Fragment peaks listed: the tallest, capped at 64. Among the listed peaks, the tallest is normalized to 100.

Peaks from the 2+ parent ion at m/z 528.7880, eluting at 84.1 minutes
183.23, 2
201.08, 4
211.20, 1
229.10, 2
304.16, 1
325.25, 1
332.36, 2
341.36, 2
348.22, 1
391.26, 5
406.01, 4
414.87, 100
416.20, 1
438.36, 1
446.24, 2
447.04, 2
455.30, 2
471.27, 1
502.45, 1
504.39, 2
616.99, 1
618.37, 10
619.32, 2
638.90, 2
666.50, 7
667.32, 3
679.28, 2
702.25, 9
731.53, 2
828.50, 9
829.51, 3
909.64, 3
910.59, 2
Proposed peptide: DLPLNLSRE, probability 99%
Theoretical neutral mass: 1055.5611 Da
Precursor error: +0.3 ppm
Bonds covered: 5 of 8
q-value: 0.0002
Precursor neutral mass: 1055.561 Da
Order not shown by the fragments: D1-L2, P3-L4, S7-R8
Ions assigned: y3 391.26 | y4 504.39 | y5 618.37 | y7 828.50 | y7^2+ 414.87 | b2 229.10 | b6 666.50 | b8 909.64 | y7-H2O^2+ 406.01 | a2 201.08 | y5 iso1 619.32 | b6 iso1 667.32 | y7 iso1 829.51 | b8 iso1 910.59

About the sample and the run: The sample was sourced from Schizosaccharomyces pombe OY26. The sample: strain: oy26; material: whole cell lysate; extract: in-gel digest with GluC. Digest: Glu-C. The measurements used LTQ Orbitrap Elite as the mass spectrometer and CID for fragmentation. Fragments were measured at unit resolution, so match them within 0.5 m/z.